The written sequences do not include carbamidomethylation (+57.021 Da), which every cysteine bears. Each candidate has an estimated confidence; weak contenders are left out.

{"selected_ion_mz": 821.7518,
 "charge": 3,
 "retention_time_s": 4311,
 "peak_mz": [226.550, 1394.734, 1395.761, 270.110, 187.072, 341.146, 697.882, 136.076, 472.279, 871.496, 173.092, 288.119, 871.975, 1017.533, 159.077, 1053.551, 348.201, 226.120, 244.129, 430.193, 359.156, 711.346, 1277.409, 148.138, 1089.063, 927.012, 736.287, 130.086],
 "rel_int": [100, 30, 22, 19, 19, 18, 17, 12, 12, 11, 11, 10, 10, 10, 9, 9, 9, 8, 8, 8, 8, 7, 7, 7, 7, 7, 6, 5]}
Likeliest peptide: DATAAYEPIHPPDAITTNLPVEK
Match confidence: 0.90
PTMs: none; Precursor mass error: +0.3 ppm; Observed mass: 2462.234 Da; Order not fixed by the main ion series: D1-A2, Y6-H10, P11-L19, P20-K23
Peaks accounted for: 130.086 (y1-NH3), 136.076 (immonium Y), 159.077 (a2), 173.092 (int AT), 187.072 (b2), 226.120 (int ATA-H2O), 244.129 (int ATA), 270.110 (b3-H2O), 288.119 (b3), 341.146 (b4-H2O), 348.201 (int PIH), 359.156 (b4), 430.193 (b5), 472.279 (y4), 697.882 (y13++), 1017.533 (y18++), 1394.734 (y13)

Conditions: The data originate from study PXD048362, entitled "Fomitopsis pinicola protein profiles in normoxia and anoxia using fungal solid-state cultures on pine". The sample derives from Fomitopsis pinicola. Protein cleavage by trypsin. Recorded on Orbitrap Exploris 480.